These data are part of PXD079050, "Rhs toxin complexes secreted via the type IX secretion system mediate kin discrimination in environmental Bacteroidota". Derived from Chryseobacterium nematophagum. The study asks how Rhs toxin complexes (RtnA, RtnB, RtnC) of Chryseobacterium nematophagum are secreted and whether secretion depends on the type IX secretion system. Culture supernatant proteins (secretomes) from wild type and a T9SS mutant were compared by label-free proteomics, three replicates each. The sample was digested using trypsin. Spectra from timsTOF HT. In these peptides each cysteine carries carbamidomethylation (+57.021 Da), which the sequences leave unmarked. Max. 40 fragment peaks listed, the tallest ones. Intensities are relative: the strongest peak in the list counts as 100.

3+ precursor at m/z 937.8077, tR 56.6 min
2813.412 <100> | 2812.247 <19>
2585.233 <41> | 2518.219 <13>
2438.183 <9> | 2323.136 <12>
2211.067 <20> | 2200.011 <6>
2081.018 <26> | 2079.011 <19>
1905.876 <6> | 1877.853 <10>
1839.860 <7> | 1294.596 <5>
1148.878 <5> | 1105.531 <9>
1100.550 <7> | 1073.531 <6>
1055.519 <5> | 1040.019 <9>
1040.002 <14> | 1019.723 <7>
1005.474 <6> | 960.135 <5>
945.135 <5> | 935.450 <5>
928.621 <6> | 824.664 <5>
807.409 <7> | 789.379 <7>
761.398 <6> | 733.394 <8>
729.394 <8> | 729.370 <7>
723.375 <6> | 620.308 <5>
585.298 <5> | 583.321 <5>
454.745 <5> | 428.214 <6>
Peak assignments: 454.745 = y7^2, 620.308 = y10^2, 2079.011 = y17, 1040.019 = y17^2, 1105.531 = y18^2, 2323.136 = y19, 2438.183 = y20, 2585.233 = y21, 733.394 = b6, 729.394 = b12^2, 2518.219 = b21, 1073.531 = y18-CH4SO^2
Interpretation: LLFDLMPQLKEEDMAEM(ox)KPIEFK
Confidence: fair
Lower-ranked matches: LLFDLMPQLKEEDM(ox)AEMKPIEFK, speculative
Neutral mass: 2810.401 Da